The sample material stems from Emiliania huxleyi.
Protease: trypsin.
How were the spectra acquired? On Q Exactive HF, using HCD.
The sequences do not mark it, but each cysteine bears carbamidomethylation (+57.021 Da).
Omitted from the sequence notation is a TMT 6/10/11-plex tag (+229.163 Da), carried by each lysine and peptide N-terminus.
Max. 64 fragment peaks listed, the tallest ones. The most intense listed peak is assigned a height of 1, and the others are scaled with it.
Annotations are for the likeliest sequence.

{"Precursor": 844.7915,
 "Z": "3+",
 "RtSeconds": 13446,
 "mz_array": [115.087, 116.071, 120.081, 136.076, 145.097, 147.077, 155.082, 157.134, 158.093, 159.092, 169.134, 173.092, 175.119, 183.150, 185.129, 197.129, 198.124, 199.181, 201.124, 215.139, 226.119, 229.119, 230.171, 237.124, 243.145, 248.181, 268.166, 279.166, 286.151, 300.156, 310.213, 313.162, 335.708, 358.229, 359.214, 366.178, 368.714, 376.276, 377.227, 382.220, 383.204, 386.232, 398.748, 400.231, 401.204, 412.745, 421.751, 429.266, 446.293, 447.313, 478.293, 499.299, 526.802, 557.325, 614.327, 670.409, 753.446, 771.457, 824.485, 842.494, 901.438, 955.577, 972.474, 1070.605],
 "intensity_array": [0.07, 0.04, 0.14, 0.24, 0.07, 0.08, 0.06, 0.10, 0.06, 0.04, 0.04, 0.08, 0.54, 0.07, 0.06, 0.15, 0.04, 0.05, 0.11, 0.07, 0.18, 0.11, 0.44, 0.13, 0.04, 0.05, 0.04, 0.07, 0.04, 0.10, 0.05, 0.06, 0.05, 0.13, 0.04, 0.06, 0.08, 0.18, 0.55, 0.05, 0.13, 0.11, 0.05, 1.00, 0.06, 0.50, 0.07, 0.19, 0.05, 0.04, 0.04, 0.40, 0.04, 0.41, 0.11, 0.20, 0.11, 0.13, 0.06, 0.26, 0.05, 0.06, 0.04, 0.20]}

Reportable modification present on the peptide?
Modifications to report: none.

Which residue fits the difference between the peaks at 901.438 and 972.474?
The spacing of 71.036 matches alanine (A), whose residue mass is 71.037.

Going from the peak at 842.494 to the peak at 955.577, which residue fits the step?
Gap of 113.083 observed, consistent with residue mass 113.084 for leucine or isoleucine (L/I).

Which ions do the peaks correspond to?
175.119 (y1) | 400.231 (y3) | 499.299 (y4) | 614.327 (y5) | 901.438 (y8) | 972.474 (y9) | 358.229 (b1) | 429.266 (b2) | 557.325 (b3) | 670.409 (b4) | 771.457 (b5) | 842.494 (b6) | 955.577 (b7) | 1070.605 (b8) | 158.093 (y1-NH3) | 286.151 (y2-NH3) | 382.220 (y3-H2O) | 383.204 (y3-NH3) | 753.446 (b5-H2O) | 824.485 (b6-H2O) | 145.097 (internal TA-CO) | 155.082 (internal TA-H2O) | 157.134 (internal AI-CO) | 169.134 (internal VP-CO) | 173.092 (internal TA) | 185.129 (internal AI) | 197.129 (internal VP) | 198.124 (internal PQ-CO) | 201.124 (internal ID-CO) | 215.139 (internal LT) | 226.119 (internal PQ) | 229.119 (internal ID) | 300.156 (internal AID) | 401.204 (internal TAID) | 136.076 (immonium Y) | 230.171 (whole tag)

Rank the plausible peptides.
  QAQLTAIDLLTYATADDVPQR - firm

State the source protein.
RNA helicase (EHUX00137_LOCUS38351, A0A7S3WXA2), residues 1609 to 1629 (other genes whose proteins hold it: 1).

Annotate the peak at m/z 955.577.
At m/z 955.577: b7, corresponding to the first 7 residues (QAQLTAI), charge 1+.

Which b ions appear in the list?
b1, b2, b3, b4, b5, b6, b7 and b8.

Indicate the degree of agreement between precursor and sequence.
Theoretical m/z = 844.7884, thus error = +3.6 ppm.